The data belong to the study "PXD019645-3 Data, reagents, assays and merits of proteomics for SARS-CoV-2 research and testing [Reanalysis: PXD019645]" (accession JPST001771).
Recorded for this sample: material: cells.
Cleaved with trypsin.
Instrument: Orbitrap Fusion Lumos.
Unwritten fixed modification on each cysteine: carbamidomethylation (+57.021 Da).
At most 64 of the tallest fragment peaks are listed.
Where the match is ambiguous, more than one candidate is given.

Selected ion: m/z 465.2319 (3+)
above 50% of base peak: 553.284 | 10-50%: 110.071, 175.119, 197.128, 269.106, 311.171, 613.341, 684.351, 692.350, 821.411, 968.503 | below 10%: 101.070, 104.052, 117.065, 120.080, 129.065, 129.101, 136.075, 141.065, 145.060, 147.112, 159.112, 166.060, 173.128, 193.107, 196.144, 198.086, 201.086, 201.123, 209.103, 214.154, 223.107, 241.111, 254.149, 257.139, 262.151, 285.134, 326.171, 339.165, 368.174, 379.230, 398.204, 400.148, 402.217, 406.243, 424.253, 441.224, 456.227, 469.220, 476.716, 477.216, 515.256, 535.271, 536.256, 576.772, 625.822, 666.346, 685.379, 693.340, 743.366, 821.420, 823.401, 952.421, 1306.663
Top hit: QLTVMHMPGHSR (very high)
PTMs: none
Molecular formula: C58H96N20O16S2
Calculated mass: 1392.6755 Da
Error: -1.1 ppm
Neutral mass: 1392.674 Da
Stretches of unproven order: Q1-L2, T3-V4, M5-M7, G9-H10
Identified fragments: y5 553.28, imm(H) 110.07, int MH 269.11, b6-H2O 692.35, y1 175.12, b4-H2O 424.25, int TV-CO 173.13, a2 214.15, y4 456.23, int MHM 400.15, y8 952.42, imm(M) 104.05, int TV 201.12, b6-NH3 693.34, y5-NH3 536.26, int MH-CO 241.11, y8 2+ 13C 477.22, int VMH 368.17, y8 2+ 476.72, b3-NH3 326.17, int TVMH 469.22, a1 101.07, y2 262.15, y10 2+ 576.77, b7-H2O 823.40, y5-H2O 535.27